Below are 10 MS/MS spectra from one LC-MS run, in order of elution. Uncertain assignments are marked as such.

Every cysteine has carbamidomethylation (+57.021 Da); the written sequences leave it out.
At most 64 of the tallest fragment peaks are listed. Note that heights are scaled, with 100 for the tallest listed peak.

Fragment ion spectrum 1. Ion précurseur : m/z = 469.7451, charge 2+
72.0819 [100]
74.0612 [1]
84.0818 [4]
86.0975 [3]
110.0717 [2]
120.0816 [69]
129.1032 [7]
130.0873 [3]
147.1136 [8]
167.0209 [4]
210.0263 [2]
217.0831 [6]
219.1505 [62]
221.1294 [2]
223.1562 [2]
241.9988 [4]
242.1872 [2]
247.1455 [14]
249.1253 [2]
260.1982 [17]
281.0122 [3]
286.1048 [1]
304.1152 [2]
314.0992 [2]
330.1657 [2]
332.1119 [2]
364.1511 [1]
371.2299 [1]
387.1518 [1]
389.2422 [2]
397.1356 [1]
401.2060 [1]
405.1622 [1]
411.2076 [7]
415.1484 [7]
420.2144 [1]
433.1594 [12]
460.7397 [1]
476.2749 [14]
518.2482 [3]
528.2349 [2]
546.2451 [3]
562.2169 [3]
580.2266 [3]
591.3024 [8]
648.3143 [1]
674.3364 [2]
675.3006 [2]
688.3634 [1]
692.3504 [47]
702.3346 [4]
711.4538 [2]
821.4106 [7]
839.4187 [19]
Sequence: VFTDSEIK
Probability correct: 99%
Molecular formula: C42H67N9O15; Error: -0.0 ppm
Ion assignments: 72.0819: immonium V; 74.0612: immonium T; 84.0818: immonium K-NH3; 86.0975: immonium L/I; 120.0816: immonium F; 129.1032: y1-H2O; 130.0873: y1-NH3; 147.1136: y1; 217.0831: internal TD; 219.1505: a2; 221.1294: internal FT-CO; 242.1872: y2-H2O; 247.1455: b2; 249.1253: internal FT; 260.1982: y2; 286.1048: internal TDS-H2O; 304.1152: internal TDS; 314.0992: internal DSE-H2O; 330.1657: internal SEI; 332.1119: internal DSE; 364.1511: internal FTD; 371.2299: y3-H2O; 389.2422: y3; 411.2076: y7-H2O^2; 420.2144: y7^2; 433.1594: internal TDSE; 460.7397: parent-H2O^2; 476.2749: y4; 591.3024: y5; 674.3364: y6-H2O; 692.3504: y6; 821.4106: y7-H2O; 839.4187: y7

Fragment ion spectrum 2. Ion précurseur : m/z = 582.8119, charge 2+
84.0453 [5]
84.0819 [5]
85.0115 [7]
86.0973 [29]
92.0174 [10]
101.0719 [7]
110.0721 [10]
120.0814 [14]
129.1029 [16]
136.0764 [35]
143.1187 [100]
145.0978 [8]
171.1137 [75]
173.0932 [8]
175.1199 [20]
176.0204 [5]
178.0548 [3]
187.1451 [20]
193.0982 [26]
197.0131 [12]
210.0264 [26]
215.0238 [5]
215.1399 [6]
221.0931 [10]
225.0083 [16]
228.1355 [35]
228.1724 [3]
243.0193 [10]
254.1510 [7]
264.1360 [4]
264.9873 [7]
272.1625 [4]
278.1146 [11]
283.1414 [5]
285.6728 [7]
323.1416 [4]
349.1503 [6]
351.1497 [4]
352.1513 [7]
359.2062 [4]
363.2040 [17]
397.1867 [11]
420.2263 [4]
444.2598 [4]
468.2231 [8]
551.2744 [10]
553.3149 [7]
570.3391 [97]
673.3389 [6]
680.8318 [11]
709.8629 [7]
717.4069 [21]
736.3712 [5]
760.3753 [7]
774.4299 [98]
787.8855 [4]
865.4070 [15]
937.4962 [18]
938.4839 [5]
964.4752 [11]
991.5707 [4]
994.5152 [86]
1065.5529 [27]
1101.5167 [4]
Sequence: VAGYGFPNALR
Probability correct: 99%
Molecular formula: C54H81N15O14; Error: +0.4 ppm
Ion assignments: 86.0973: immonium L/I; 120.0814: immonium F; 136.0764: immonium Y; 143.1187: a2; 171.1137: b2; 175.1199: y1; 193.0982: internal GY-CO; 221.0931: internal GY; 228.1355: b3; 278.1146: internal GYG; 283.1414: internal PNA; 285.6728: y5^2; 349.1503: internal AGYG; 359.2062: y6^2; 553.3149: y5-NH3; 570.3391: y5; 717.4069: y6; 774.4299: y7; 937.4962: y8; 994.5152: y9; 1065.5529: y10

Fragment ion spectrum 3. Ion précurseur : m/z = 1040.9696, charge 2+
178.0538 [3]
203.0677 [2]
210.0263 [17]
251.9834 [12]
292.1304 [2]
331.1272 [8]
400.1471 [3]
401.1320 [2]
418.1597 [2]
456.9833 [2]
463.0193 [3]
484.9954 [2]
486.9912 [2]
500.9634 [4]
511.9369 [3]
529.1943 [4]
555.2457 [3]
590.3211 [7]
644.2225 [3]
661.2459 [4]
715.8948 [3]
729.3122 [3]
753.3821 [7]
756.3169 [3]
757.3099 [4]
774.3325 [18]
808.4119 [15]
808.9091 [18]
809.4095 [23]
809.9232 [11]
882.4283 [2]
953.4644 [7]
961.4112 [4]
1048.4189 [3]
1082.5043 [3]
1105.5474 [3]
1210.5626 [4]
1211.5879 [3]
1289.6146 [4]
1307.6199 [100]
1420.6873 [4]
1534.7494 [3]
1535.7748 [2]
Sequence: SDQSENLPGAEAEYGADSIK
Probability correct: 99%
Molecular formula: C86H133N23O37; Error: +0.7 ppm
Ion assignments: 203.0677: b2; 292.1304: internal YGA; 331.1272: b3; 400.1471: b4-H2O; 401.1320: b4-NH3; 418.1597: b4; 529.1943: b5-H2O; 555.2457: internal PGAEAE; 590.3211: y6; 644.2225: b6-NH3; 661.2459: b6; 753.3821: y7; 756.3169: b7-H2O; 757.3099: b7-NH3; 774.3325: b7; 882.4283: y8; 953.4644: y9; 1082.5043: y10; 1210.5626: y12; 1289.6146: y13-H2O; 1307.6199: y13; 1534.7494: y15

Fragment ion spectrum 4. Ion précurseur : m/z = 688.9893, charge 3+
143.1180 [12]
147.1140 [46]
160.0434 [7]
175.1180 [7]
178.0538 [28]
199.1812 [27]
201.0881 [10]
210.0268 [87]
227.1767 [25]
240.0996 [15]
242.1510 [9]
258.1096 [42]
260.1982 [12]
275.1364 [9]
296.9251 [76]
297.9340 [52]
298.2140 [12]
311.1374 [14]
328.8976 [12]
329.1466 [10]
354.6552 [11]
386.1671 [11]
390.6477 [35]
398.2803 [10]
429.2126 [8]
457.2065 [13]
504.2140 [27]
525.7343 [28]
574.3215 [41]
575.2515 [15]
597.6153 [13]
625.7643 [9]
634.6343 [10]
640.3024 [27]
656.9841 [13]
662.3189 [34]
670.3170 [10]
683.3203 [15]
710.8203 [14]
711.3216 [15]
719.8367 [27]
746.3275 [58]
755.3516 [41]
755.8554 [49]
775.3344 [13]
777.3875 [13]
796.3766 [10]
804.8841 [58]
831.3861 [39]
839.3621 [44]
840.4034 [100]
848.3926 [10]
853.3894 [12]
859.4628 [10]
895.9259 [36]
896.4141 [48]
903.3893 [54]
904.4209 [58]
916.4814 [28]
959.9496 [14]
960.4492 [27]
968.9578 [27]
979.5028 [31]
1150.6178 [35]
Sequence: none found

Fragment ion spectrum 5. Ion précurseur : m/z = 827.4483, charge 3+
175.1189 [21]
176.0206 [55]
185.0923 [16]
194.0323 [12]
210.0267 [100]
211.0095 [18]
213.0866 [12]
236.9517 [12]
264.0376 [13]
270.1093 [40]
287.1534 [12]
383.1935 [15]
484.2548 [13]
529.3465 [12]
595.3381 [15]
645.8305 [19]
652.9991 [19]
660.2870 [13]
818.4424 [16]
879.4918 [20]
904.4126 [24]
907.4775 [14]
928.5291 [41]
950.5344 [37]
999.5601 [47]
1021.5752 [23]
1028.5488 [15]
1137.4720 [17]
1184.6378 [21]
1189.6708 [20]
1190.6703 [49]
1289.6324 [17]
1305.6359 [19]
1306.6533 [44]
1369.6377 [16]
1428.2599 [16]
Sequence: unidentified

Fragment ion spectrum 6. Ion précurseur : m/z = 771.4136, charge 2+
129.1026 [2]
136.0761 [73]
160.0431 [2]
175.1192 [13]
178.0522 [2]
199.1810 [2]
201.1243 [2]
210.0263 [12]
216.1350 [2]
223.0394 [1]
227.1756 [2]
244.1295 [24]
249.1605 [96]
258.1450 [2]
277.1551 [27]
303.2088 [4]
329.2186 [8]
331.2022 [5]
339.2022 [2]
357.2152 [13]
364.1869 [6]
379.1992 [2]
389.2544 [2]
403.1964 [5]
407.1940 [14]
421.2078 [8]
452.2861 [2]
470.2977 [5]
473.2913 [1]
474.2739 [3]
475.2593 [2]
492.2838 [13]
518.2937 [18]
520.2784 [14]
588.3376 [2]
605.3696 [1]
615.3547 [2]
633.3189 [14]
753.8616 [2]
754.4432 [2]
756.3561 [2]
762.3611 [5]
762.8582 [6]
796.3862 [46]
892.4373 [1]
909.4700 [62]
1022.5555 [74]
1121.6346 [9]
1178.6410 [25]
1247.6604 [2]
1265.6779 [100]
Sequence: YISGVILYDETIR
Probability correct: 99%
Molecular formula: C71H112N16O22; Error: -0.7 ppm
Ion assignments: 136.0761: immonium Y; 175.1192: y1; 199.1810: internal IL-CO; 201.1243: internal IS; 227.1756: internal IL; 244.1295: internal SGV; 249.1605: a2; 258.1450: internal ISG; 277.1551: b2; 357.2152: internal ISGV; 364.1869: b3; 389.2544: y3; 403.1964: b4-H2O; 421.2078: b4; 492.2838: a5; 518.2937: y4; 520.2784: b5; 615.3547: b6-H2O; 633.3189: y5; 796.3862: y6; 892.4373: y7-NH3; 909.4700: y7; 1022.5555: y8; 1178.6410: y10; 1247.6604: y11-H2O; 1265.6779: y11

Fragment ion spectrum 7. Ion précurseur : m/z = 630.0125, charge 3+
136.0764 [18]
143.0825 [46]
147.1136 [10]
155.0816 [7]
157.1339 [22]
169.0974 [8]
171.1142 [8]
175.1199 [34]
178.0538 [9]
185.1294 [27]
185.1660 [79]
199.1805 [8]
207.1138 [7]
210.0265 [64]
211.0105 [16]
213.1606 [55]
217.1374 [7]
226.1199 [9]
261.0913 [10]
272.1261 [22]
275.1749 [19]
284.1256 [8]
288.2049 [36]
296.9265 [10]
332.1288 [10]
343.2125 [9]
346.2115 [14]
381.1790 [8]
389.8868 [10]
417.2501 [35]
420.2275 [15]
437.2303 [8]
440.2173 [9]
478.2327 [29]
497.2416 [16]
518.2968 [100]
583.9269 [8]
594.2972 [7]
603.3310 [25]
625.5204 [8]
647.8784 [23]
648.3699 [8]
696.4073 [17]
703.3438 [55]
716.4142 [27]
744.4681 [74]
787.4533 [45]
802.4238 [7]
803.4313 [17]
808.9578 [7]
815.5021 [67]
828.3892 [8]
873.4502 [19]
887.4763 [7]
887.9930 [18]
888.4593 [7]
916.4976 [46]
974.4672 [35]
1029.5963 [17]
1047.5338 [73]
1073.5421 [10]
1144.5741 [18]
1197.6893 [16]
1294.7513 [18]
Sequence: AAEPAGPPPADVALLTEIR
Probability correct: 99%
Molecular formula: C84H138N22O27; Error: +2.9 ppm
Ion assignments: 143.0825: b2; 155.0816: internal GP; 157.1339: internal AL-CO; 169.0974: internal PA; 171.1142: internal VA; 175.1199: y1; 185.1294: internal AL; 226.1199: internal PAG; 272.1261: b3; 284.1256: internal PAD; 288.2049: y2; 381.1790: internal PPAD; 417.2501: y3; 420.2275: internal PAGPP; 440.2173: b5; 478.2327: internal PPPAD; 497.2416: b6; 518.2968: y4; 594.2972: b7; 647.8784: y12^2; 696.4073: y13^2; 716.4142: y14-NH3^2; 744.4681: y6; 808.9578: y16^2; 815.5021: y7; 974.4672: b11; 1029.5963: y9; 1073.5421: b12; 1144.5741: b13; 1197.6893: y11; 1294.7513: y12

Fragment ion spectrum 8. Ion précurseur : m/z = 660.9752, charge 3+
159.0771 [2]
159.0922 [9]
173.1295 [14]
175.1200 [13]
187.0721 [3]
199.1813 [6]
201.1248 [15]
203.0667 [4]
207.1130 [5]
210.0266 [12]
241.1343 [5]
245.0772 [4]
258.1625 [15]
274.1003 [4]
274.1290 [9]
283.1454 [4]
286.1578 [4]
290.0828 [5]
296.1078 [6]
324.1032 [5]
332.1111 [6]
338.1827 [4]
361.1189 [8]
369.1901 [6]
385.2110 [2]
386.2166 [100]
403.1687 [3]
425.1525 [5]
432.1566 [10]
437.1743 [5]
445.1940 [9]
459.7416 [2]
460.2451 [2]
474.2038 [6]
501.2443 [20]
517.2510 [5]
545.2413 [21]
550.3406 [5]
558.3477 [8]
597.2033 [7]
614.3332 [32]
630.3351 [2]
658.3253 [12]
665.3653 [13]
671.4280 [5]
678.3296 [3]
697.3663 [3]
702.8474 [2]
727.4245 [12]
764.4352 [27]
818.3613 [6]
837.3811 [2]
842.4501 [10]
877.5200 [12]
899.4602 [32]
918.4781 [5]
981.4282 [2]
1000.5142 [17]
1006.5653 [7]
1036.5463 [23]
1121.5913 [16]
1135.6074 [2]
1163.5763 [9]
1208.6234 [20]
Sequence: LCEAAICYTGDILDPNR
Probability correct: 99%
Molecular formula: C83H133N23O29S2; Error: -2.2 ppm
Ion assignments: 159.0771: internal TG; 175.1200: y1; 274.1290: b2; 290.0828: internal CE; 296.1078: internal CY-CO; 324.1032: internal CY; 361.1189: internal CEA; 369.1901: y3-NH3; 385.2110: internal EAAI; 386.2166: y3; 403.1687: b3; 425.1525: internal CYT; 432.1566: internal CEAA; 474.2038: b4; 501.2443: y4; 517.2510: a5; 545.2413: b5; 614.3332: y5; 630.3351: a6; 658.3253: b6; 727.4245: y6; 818.3613: b7; 842.4501: y7; 899.4602: y8; 981.4282: b8; 1000.5142: y9; 1163.5763: y10
Likely also present: ISDEIVDLVYR (2+), giving 201.1248: b2; 338.1827: y2; 445.1940: b4; 550.3406: y4; 665.3653: y5; 764.4352: y6; 877.5200: y7; 1006.5653: y8; 1121.5913: y9; 1208.6234: y10

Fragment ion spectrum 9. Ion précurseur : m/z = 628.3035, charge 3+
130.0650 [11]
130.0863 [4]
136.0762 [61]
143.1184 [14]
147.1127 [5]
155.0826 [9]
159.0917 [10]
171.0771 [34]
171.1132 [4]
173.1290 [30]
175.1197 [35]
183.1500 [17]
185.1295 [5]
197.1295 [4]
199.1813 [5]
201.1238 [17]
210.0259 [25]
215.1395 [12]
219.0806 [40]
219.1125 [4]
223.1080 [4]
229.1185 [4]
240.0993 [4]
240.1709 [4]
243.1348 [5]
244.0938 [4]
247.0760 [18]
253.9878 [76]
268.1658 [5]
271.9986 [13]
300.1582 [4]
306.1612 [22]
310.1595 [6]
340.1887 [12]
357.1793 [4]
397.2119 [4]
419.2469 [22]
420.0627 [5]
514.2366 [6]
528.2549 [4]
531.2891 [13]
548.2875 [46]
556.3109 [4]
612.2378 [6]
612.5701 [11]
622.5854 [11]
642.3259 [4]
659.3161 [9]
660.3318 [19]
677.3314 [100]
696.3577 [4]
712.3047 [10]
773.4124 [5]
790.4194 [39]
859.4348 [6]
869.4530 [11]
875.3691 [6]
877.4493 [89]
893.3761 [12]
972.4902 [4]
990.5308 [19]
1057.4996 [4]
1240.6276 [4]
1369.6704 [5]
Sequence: DMGPIESYLSIEEIMR
Probability correct: 99%
Molecular formula: C81H131N19O28S2; Error: +1.8 ppm
Ion assignments: 136.0762: immonium Y; 155.0826: internal GP; 173.1290: internal LS-CO; 175.1197: y1; 201.1238: internal LS; 215.1395: internal IE-CO; 219.0806: a2; 243.1348: internal IE; 247.0760: b2; 268.1658: internal GPI; 306.1612: y2; 340.1887: internal PIE; 397.2119: internal GPIE; 419.2469: y3; 514.2366: b5; 548.2875: y4; 659.3161: y5-H2O; 677.3314: y5; 712.3047: b7-H2O; 790.4194: y6; 859.4348: y7-H2O; 875.3691: b8-H2O; 877.4493: y7; 893.3761: b8; 990.5308: y8; 1240.6276: y10; 1369.6704: y11

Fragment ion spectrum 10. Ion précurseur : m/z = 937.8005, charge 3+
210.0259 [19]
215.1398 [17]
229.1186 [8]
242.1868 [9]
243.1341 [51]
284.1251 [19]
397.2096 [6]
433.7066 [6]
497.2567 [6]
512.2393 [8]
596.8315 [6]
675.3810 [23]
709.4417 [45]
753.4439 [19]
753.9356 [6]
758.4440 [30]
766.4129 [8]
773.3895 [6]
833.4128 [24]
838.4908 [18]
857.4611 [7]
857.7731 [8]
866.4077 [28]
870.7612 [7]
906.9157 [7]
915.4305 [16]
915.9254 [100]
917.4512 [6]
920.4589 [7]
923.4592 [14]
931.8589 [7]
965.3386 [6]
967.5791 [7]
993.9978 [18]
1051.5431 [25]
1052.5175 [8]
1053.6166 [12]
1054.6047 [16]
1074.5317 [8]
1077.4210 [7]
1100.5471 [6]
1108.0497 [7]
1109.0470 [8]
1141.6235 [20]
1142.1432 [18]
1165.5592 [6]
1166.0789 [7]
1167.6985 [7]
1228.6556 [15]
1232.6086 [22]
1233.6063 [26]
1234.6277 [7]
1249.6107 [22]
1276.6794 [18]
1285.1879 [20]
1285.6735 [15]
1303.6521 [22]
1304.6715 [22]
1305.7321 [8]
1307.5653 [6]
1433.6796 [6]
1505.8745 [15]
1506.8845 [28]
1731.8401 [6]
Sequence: LEAPADLDAALDALETQWNLGEGDRK
Probability correct: 90%
Molecular formula: C121H191N33O44; Error: +2.6 ppm
Ion assignments: 215.1398: a2; 243.1341: b2; 773.3895: y13^2; 833.4128: y23^3; 866.4077: y15^2; 993.9978: y18^2; 1074.5317: y9; 1108.0497: y20^2; 1165.5592: y21^2; 1249.6107: y23^2; 1303.6521: y11; 1731.8401: y15

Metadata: Protein cleavage by trypsin. MS instrument: Q Exactive.